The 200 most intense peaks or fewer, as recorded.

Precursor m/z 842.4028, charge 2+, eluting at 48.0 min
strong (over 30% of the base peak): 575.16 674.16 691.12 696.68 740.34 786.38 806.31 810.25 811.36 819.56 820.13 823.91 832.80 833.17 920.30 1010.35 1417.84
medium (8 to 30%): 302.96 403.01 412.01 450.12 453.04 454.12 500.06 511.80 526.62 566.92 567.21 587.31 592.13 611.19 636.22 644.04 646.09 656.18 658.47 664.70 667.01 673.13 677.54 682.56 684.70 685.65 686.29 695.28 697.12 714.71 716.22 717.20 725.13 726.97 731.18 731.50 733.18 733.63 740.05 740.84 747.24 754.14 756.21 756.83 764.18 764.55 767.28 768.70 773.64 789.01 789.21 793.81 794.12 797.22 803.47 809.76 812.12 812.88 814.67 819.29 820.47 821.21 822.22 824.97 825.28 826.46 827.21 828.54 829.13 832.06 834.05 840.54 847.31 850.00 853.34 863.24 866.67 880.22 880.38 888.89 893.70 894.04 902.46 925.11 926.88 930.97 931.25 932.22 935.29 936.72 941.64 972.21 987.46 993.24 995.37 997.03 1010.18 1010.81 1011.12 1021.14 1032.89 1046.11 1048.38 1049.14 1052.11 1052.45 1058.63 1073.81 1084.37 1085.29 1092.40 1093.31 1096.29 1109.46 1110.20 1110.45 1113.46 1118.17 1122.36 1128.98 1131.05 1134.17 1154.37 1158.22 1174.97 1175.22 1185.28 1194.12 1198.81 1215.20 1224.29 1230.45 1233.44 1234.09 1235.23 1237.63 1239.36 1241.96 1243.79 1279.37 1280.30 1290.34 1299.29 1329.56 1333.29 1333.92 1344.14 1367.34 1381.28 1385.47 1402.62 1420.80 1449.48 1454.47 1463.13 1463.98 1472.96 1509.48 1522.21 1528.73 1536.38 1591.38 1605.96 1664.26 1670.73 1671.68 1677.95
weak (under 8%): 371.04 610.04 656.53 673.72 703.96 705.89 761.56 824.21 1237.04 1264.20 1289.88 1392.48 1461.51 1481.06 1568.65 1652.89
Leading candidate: GFSPADVFVQWM(ox)QR
How sure: 95%
Modified residues: oxidation on M12 | Formula: C77H110N20O21S | Intensity explained: 16% | Bonds covered: 10 of 13 | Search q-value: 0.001 | Observed mass: 1682.791 Da | Peptide ends: one end was not made by the enzyme | Order not shown by the fragments: G1-F2, P4-D6
Peak annotations:
- 696.68: y11 2+
- 920.30: b9
- 833.17: p-H2O 2+
- 674.16: b7
- 1010.35: y7
- 740.34: y12 2+
- 575.16: b6
- 764.18: y5
- 863.24: y6
- 636.22: y4
- 747.24: y5-NH3
- 1109.46: y8
- 1509.48: b13
- 450.12: y3
- 302.96: y2
- 656.18: b7-H2O
- 1048.38: b10
- 1461.51: y12-H2O
- 1392.48: y11
- 371.04: b4-H2O

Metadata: Taxonomy: Homo sapiens. The study asks which serum proteins travel with IgA1 in circulating immune complexes in IgA nephropathy. Serum IgA1 from patients and healthy controls was purified and separated by size exclusion chromatography into three molecular forms: immune complexes, polymeric IgA1 and monomeric IgA1. Each form was proteolytically digested and its proteome profiled by LC-MS. Cleaved with trypsin. The mass spectrometer used was LTQ Orbitrap Velos, with CID as the fragmentation method. The fragment scans are low resolution (about ±0.5 m/z).